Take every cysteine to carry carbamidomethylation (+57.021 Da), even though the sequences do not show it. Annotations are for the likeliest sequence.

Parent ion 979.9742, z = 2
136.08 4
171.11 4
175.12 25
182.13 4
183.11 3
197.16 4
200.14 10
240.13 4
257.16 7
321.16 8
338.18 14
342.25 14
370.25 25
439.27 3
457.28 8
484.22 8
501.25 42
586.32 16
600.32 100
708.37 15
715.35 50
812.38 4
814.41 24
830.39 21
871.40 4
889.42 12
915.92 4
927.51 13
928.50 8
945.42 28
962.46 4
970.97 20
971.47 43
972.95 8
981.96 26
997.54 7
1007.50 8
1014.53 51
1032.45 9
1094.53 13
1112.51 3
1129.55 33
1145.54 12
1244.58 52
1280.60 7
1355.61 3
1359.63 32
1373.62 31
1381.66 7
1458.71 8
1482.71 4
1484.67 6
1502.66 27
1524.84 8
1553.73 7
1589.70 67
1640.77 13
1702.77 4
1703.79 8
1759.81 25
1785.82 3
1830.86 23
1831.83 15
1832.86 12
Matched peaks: 175.12 (y1 +R), 338.18 (y2 +Y), 501.25 (y3 +Y), 600.32 (y4 +V), 715.35 (y5 +D), 814.41 (y6 +V), 1014.53 (y8 +SL), 1129.55 (y9 +D), 1373.62 (y11 +ED), 1502.66 (y12 +E), 1589.70 (y13 +S), 1702.77 (y14 +L), 1759.81 (y15 +G), 1830.86 (y16 +A), 915.92 (y16^2), 200.14 (b2 +KA), 257.16 (b3 +G), 370.25 (b4 +L), 457.28 (b5 +S), 586.32 (b6 +E), 830.39 (b8 +ED), 945.42 (b9 +D), 1032.45 (b10 +S), 1145.54 (b11 +L), 1359.63 (b13 +VD), 1458.71 (b14 +V), 321.16 (y2-17), 484.22 (y3-17), 1355.61 (y11-18), 1484.67 (y12-18), 871.40 (y15-18^2), 182.13 (b2-18), 183.11 (b2-17), 240.13 (b3-17), 439.27 (b5-18), 812.38 (b8-18), 342.25 (a4), 970.97 (precursor-18^2), 971.47 (precursor-17^2), 171.11 (internal-GL), 136.08 (imm. Y)
Proposed sequence: KAGLSEEDDSLVDVYYR
How sure: 0.99
Runners-up: -
Calculated monoisotopic mass: 1957.9269 Da
Precursor error: +3.5 ppm
Taxon: Homo sapiens
Measured neutral mass: 1957.934 Da
Stretches of unproven order: E7-D8

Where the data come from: The sample analysed here came from Homo sapiens. Sample details: treatment: SP1 motif DNA; method: label-free; digestion: trypsin and LysC. Protease for the digest: trypsin. Fragmentation was done with HCD.